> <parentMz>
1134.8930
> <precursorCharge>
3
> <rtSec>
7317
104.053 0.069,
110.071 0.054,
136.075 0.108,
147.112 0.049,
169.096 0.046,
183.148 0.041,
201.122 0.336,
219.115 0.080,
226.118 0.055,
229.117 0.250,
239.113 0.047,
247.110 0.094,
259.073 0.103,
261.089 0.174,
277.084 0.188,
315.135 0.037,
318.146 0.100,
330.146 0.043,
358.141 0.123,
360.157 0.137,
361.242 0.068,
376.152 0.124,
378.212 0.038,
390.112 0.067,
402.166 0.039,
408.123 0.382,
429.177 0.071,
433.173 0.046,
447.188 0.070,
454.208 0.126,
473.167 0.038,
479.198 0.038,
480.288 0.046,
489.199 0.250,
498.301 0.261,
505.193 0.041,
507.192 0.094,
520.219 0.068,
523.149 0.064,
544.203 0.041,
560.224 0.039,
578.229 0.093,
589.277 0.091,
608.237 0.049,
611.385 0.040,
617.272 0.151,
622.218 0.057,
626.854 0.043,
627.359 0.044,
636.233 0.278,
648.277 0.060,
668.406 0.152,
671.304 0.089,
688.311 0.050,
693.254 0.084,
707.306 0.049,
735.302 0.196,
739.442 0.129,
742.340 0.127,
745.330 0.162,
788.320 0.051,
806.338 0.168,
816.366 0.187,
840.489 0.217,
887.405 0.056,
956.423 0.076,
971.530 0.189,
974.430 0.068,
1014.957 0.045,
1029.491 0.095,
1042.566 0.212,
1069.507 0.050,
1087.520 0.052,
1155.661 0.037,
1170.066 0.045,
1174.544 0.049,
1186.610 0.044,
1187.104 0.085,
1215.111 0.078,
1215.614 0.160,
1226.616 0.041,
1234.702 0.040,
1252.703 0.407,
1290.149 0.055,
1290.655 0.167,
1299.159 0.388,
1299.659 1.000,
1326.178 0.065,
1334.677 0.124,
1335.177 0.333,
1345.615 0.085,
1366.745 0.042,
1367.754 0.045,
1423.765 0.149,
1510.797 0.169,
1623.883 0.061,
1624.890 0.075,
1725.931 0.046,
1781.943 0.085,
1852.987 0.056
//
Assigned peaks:
147.112,y1+
361.242,y3+
498.301,y4+
611.385,y5+
668.406,y6+
739.442,y7+
840.489,y8+
971.530,y9+
1042.566,y10+
1252.703,y12+
626.854,y12++
1366.745,y13+
1423.765,y14+
1510.797,y15+
1623.883,y16+
1781.943,y18+
1852.987,y19+
1186.610,y23++
1215.111,y24++
1299.159,y26++
1334.677,y27++
229.117,b2+
376.152,b3+
505.193,b4+
636.233,b5+
735.302,b6+
806.338,b7+
974.430,b9+
480.288,y4-H2O+
1234.702,y12-H2O+
1290.149,y26-H2O++
1290.655,y26-NH3++
358.141,b3-H2O+
671.304,b6-CH4SO+
742.340,b7-CH4SO+
788.320,b7-H2O+
956.423,b9-H2O+
201.122,a2+
608.237,a5+
707.306,a6+
169.096,int AP
226.118,int PAG
239.113,int HT
259.073,int M[Oxidation]E-H2O
261.089,int EM
277.084,int M[Oxidation]E
360.157,int EMV
390.112,int M[Oxidation]EM-H2O
408.123,int M[Oxidation]EM
454.208,int PAGPM
507.192,int M[Oxidation]EMV
520.219,int PMYQ
617.272,int PAGPMY
648.277,int PMYQAG
104.053,imm. M
110.071,imm. H
136.075,imm. Y
627.359,y12++ iso1
1187.104,y23++ iso1
1215.614,y24++ iso1
1299.659,y26++ iso1
1335.177,y27++ iso1
1367.754,y13+ iso1
1624.890,y16+ iso1
Peptide call: DIM[Oxidation]EMVAPAGPMYQAGTLSGNPLAMTAGIHTLK
Match confidence: moderate, 75%
Alternatives: DIMEM[Oxidation]VAPAGPMYQAGTLSGNPLAMTAGIHTLK [very low, 20%]

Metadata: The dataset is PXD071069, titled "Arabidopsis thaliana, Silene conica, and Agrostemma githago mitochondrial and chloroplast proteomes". Sample conditions: organism: Arabidopsis thaliana; strain: Col-0; material: purified chloroplasts from rosette leaves; time: about 9 weeks after sowing; medium: potting mix, short day (10 h light); extract: PreOmics iST lysis, S-trap tryptic digest. Proteins were subjected to digestion with trypsin. Acquisition details: instrument Q Exactive HF, fragmentation HCD.